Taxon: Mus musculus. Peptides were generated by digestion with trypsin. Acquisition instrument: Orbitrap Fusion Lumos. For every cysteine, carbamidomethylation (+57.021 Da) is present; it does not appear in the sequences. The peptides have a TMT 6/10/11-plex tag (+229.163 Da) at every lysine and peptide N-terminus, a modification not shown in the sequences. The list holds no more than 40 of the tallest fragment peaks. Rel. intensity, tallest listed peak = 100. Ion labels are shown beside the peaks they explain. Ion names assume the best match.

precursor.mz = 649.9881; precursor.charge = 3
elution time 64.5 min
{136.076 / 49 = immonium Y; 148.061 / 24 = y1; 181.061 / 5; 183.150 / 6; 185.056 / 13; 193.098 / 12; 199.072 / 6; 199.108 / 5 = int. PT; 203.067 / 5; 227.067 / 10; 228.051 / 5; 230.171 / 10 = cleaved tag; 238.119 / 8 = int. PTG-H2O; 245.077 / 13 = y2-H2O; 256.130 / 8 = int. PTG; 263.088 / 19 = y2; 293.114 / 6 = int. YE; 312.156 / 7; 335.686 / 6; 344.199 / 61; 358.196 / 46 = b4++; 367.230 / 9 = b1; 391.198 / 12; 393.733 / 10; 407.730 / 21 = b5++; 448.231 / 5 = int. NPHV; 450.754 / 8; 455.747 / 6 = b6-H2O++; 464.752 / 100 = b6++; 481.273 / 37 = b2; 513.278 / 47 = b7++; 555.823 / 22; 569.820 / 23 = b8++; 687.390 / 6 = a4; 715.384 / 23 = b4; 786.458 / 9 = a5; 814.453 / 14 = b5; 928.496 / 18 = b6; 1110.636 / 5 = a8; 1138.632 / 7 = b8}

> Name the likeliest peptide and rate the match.
  HNPHVNPLPTGYEDE: high

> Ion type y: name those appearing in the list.
y1 and y2.

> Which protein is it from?
Cytochrome c oxidase subunit 6A1, mitochondrial (Cox6a1, P43024), residues 97 to 111.

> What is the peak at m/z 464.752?
The peak at m/z 464.752 comes from b6++, that is, the first 6 residues (HNPHVN), charge 2+.